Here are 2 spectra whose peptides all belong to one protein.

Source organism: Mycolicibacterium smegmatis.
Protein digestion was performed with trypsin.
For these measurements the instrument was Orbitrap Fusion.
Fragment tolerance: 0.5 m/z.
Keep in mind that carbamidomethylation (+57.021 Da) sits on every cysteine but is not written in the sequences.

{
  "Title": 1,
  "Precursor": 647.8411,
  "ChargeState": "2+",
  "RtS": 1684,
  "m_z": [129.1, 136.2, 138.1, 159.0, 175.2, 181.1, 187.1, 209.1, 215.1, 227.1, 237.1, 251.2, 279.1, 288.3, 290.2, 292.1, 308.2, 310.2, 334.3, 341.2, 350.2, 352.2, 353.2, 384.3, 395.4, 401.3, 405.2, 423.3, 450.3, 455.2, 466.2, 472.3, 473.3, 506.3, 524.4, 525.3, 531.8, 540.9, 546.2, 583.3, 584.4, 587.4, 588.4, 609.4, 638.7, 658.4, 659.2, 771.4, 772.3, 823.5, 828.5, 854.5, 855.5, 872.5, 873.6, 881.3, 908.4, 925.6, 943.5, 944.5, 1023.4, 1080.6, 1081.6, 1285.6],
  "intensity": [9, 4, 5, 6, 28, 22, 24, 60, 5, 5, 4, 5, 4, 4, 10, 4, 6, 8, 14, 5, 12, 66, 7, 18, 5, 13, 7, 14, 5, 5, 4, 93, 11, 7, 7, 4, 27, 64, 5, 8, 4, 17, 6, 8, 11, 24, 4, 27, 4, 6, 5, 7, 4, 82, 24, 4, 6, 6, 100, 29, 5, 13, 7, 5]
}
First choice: TLHATLADAPER 99%
Fragment ions:
mz,ion
175.2,y1
187.1,a2
215.1,b2
334.3,b3-H2O
352.2,b3
353.2,b3 13C
384.3,y3-NH3
395.4,a4
401.3,y3
405.2,b4-H2O
423.3,b4
455.2,y4-NH3
472.3,y4
473.3,y4 13C
506.3,b5-H2O
524.4,b5
531.8,y10-H2O++
540.9,y10++
587.4,y5
588.4,y5 13C
609.4,a6
638.7,precursor-H2O++
658.4,y6
659.2,y6 13C
771.4,y7
772.3,y7 13C
823.5,b8
854.5,y8-H2O
872.5,y8
873.6,y8 13C
925.6,y9-H2O
943.5,y9
944.5,y9 13C
1080.6,y10
1081.6,y10 13C

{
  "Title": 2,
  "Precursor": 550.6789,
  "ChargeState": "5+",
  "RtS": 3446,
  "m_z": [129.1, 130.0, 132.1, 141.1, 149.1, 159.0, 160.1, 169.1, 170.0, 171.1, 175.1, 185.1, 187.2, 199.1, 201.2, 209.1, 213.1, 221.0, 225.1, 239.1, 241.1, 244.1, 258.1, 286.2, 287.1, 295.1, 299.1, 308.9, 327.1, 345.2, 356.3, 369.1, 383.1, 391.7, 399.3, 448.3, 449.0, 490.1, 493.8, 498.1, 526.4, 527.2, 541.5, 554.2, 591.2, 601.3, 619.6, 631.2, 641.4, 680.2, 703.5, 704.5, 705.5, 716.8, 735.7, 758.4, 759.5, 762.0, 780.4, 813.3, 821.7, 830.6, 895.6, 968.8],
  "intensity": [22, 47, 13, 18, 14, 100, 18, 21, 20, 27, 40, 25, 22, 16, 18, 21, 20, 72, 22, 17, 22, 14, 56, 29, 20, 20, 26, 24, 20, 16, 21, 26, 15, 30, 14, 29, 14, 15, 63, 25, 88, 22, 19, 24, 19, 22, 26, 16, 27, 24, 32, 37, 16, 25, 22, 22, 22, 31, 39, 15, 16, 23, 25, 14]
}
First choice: EGSAVTPATFEHDGLSVGVLAGGEHRR 99%
Fragment ions:
mz,ion
159.0,a2
169.1,b2-H2O
175.1,y1
187.2,b2
327.1,b4-H2O
345.2,b4
356.3,y6++
391.7,y7++
526.4,y10++
554.2,y16+++
619.6,y12++
703.5,y20+++
704.5,y14++
762.0,y15++
830.6,y16++
895.6,y8
968.8,y18++

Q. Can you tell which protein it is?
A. Multifunctional enzyme siroheme synthase Cysg (cysG, I7G8X9).

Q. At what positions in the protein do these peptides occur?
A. EGSAVTPATFEHDGLSVGVLAGGEHRR (111-137), TLHATLADAPER (369-380).

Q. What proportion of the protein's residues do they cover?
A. Of 402 residues, they cover 39 (10%).